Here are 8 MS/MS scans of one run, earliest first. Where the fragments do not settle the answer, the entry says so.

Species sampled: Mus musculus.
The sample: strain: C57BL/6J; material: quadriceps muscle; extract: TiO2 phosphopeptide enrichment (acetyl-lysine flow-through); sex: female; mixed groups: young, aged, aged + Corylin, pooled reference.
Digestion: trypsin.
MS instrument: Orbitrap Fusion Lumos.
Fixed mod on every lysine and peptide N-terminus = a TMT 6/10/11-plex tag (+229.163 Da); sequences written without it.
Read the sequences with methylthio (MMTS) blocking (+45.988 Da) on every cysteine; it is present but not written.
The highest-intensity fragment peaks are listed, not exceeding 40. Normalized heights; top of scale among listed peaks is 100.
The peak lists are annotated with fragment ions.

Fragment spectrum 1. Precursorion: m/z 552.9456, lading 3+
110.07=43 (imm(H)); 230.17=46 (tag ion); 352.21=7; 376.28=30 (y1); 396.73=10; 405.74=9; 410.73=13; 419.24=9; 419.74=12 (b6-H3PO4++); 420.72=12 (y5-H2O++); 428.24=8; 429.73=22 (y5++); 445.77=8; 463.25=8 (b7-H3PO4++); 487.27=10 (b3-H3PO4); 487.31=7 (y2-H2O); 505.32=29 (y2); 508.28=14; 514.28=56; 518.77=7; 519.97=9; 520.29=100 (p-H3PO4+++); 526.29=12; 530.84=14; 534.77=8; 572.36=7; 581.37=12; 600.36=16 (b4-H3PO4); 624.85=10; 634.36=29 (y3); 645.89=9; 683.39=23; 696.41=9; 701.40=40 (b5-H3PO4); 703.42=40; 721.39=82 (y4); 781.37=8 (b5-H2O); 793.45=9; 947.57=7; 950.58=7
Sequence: T[Phospho]SSLTHSEEK
Match confidence: low, 40%
Competing matches: TS[Phospho]SLTHSEEK (very low, 35%); TSS[Phospho]LTHSEEK (very low, 20%)

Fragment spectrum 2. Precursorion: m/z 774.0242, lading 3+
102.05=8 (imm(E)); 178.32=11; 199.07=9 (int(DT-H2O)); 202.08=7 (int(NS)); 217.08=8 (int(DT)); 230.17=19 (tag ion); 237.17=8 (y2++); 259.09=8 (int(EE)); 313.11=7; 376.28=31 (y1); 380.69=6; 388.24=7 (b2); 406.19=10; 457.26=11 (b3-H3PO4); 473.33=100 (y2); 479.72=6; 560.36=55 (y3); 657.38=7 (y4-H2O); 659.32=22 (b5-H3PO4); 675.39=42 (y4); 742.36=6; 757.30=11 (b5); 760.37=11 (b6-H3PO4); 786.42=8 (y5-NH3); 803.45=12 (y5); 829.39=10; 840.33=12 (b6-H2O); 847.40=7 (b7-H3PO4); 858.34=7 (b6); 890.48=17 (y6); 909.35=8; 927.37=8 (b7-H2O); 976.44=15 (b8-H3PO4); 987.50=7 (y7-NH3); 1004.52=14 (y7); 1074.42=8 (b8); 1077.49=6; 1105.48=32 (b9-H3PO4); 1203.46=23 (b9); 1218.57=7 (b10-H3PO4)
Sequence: SAS[Phospho]SDTSEELNSQDSPK
Match confidence: medium, 75%
Competing matches: SASS[Phospho]DTSEELNSQDSPK (very low, 20%)

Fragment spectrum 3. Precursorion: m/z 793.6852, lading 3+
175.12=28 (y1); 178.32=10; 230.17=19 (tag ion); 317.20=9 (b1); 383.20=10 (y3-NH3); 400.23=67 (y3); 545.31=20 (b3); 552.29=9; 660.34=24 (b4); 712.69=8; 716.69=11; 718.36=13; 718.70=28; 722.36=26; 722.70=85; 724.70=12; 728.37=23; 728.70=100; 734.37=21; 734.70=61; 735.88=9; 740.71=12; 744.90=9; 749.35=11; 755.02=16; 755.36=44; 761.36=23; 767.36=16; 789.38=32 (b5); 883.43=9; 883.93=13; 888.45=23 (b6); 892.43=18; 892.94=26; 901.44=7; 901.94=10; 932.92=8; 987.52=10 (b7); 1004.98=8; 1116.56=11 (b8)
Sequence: SIDDEVVEQRS[Phospho]GSST[Phospho]PQR
Match confidence: very low, 30%
Competing matches: SIDDEVVEQRSGS[Phospho]ST[Phospho]PQR (very low, 25%); SIDDEVVEQRSGSS[Phospho]T[Phospho]PQR (very low, 20%); SIDDEVVEQRS[Phospho]GSS[Phospho]TPQR (very low, 10%)

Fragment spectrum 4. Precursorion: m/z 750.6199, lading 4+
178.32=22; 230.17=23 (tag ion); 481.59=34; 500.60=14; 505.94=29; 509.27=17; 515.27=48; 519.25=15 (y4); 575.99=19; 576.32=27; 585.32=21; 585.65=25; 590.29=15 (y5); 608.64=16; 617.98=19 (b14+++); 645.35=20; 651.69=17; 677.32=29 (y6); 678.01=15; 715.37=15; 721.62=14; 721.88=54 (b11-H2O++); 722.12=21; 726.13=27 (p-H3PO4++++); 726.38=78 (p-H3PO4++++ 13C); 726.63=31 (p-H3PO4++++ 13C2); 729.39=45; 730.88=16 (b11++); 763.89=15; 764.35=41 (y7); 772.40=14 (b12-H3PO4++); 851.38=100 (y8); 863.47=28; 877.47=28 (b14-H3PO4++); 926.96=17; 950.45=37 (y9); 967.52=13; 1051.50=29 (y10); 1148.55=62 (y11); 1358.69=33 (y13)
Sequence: LREQGTESRSST[Phospho]PLPTVSSSAENTR
Match confidence: very low, 35%
Competing matches: LREQGTESRSS[Phospho]TPLPTVSSSAENTR (very low, 25%); LREQGTESRS[Phospho]STPLPTVSSSAENTR (very low, 15%); LREQGTES[Phospho]RSSTPLPTVSSSAENTR (very low, 10%)

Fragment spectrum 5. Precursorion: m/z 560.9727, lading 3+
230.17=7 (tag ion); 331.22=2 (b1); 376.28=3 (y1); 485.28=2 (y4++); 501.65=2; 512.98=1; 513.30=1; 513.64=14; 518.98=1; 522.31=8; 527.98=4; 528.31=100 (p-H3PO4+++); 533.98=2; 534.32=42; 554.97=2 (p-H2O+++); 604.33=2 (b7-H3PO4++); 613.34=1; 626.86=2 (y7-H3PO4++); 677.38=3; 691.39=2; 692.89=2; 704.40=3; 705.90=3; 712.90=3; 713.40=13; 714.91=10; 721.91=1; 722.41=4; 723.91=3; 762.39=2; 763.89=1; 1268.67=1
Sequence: TVT[Phospho]TKCSK
Match confidence: low, 50%
Competing matches: TVTT[Phospho]KCSK (very low, 30%); TVTTKCS[Phospho]K (very low, 5%)

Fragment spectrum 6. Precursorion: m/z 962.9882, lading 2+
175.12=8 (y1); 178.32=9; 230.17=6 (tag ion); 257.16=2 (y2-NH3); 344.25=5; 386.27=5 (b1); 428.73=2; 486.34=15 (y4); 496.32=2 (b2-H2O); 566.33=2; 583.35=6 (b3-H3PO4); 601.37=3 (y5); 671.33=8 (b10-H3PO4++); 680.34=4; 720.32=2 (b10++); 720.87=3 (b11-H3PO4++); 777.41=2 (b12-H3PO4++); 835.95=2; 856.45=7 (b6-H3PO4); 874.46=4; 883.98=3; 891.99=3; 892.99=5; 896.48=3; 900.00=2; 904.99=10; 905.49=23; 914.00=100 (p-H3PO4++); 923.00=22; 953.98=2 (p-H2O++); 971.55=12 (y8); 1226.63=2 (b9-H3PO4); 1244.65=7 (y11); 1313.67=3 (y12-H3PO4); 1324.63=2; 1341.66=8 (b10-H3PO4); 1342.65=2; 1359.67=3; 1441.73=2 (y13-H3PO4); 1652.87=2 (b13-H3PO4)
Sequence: RQS[Phospho]GTDLQEDVIVR
Match confidence: high, 99%
Competing matches: nothing close

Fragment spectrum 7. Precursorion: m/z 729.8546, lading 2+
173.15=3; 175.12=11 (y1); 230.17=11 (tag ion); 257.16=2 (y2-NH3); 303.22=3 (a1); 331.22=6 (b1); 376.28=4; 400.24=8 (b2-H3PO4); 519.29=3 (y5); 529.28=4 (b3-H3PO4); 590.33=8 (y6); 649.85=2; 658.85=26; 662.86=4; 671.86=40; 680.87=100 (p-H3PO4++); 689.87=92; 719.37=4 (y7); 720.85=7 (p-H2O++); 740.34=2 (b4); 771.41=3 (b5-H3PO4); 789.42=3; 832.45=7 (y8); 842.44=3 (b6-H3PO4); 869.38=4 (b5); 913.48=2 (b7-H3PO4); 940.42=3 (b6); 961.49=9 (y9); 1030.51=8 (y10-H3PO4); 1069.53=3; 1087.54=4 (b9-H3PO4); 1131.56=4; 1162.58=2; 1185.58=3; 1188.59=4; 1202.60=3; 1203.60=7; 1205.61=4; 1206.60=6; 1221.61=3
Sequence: TS[Phospho]ELEAASSVR
Match confidence: high, 99%
Competing matches: nothing close

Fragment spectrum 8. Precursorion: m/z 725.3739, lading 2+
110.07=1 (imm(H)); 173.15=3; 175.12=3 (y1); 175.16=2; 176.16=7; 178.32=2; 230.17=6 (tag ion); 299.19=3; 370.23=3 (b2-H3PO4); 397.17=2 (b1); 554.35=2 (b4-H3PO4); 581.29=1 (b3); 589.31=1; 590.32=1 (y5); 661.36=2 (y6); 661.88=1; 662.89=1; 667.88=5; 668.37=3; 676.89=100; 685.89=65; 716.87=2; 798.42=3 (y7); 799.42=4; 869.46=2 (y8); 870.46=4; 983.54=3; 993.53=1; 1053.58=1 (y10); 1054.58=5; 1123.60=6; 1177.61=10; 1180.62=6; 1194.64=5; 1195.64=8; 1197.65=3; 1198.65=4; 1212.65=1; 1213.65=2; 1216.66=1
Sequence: S[Phospho]ALAHALQSSR
Match confidence: fairly high, 90%
Competing matches: nothing close